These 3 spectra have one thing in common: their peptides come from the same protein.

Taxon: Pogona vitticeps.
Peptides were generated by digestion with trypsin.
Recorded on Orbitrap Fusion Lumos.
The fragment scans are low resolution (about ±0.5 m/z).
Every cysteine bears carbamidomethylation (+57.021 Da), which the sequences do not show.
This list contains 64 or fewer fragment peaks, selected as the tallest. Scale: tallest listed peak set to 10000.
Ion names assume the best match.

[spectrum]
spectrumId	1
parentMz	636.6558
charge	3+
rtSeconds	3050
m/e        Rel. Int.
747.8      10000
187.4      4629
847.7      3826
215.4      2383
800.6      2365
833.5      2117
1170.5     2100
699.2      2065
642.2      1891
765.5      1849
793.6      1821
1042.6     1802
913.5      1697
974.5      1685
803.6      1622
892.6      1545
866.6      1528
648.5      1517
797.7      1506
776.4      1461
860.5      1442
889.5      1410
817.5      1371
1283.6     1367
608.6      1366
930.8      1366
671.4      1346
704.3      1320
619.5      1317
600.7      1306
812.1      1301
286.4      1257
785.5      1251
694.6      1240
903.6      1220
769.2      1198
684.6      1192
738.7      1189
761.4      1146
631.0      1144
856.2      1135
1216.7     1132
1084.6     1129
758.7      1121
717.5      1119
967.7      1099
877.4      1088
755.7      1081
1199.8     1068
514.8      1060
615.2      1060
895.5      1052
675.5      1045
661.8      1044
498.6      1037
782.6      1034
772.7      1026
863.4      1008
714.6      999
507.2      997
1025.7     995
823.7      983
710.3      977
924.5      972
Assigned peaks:
776.4: y6+
913.5: y7+
1042.6: y8+
1170.5: y9+
1283.6: y10+
699.2: y11++
747.8: y12++
812.1: y13++
847.7: y14++
866.6: b8+
895.5: y7-H2O+
498.6: b9++ or y12+++
Top hit: DVAEPLLQEHQQIEMK (99%)

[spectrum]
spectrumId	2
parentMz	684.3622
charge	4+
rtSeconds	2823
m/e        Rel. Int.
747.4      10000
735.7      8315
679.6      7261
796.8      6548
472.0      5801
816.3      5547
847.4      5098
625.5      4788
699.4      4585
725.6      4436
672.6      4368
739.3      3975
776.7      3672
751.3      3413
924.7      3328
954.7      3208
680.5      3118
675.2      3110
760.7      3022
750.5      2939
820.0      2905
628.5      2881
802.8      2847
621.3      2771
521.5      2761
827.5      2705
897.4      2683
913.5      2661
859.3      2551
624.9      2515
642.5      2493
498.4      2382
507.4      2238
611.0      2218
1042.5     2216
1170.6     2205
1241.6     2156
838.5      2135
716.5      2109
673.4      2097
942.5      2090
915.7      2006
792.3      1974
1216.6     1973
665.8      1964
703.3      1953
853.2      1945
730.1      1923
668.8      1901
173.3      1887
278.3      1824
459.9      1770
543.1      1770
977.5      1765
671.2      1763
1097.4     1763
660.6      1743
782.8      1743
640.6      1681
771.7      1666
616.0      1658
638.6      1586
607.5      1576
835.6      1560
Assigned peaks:
278.3: y2+
776.7: y6+
913.5: y7+
1042.5: y8+
1170.6: y9+
642.5: y10++
747.4: y12++
897.4: y15++
954.7: y16++
679.6: y17+++
703.3: y18+++
628.5: b5+
827.5: b7+
942.5: b8+
472.0: b8++
521.5: b9++
1241.6: b11+
621.3: b11++
924.7: b8-H2O+
847.4: b15++ or y14++
Top hit: LQRTEAKDVAEPLLQEHQQIEMK (99%)

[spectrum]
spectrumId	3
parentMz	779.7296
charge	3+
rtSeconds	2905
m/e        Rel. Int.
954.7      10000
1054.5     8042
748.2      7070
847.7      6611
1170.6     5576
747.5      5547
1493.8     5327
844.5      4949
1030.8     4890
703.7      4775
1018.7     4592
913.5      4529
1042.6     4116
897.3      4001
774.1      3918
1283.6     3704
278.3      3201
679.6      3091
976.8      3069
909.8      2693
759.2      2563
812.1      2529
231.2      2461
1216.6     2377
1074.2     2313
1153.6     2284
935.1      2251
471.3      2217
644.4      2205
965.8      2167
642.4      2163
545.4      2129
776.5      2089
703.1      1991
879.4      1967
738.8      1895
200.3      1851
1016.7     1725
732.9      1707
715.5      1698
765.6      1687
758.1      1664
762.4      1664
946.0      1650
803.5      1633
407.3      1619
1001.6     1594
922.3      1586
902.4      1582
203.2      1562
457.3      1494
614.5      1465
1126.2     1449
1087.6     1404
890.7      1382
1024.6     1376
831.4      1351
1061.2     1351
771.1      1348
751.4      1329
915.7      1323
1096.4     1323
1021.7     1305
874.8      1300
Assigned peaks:
278.3: y2+
407.3: y3+
776.5: y6+
913.5: y7+
457.3: y7++
1042.6: y8+
1170.6: y9+
1283.6: y10+
642.4: y10++
1493.8: y12+
747.5: y12++
812.1: y13++
847.7: y14++
897.3: y15++
954.7: y16++
1018.7: y17++
679.6: y17+++
231.2: b2+
545.4: b5+
644.4: b6+
715.5: b7+
844.5: b8+
471.3: b9++
909.8: b16++
1030.8: b18++
1096.4: b19++
1024.6: y8-H2O+
1153.6: y9-NH3+
1021.7: b18-H2O++
203.2: a2+
1054.5: y18++ or b10+
774.1: precursor-H2O+++
Top hit: TEAKDVAEPLLQEHQQIEMK (99%)

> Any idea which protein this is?
Anion exchange protein (SLC4A1, A0ABM5GRM5).

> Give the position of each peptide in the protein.
LQRTEAKDVAEPLLQEHQQIEMK (248-270), TEAKDVAEPLLQEHQQIEMK (251-270), DVAEPLLQEHQQIEMK (255-270).

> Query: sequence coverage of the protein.
23/1017 residues (2%).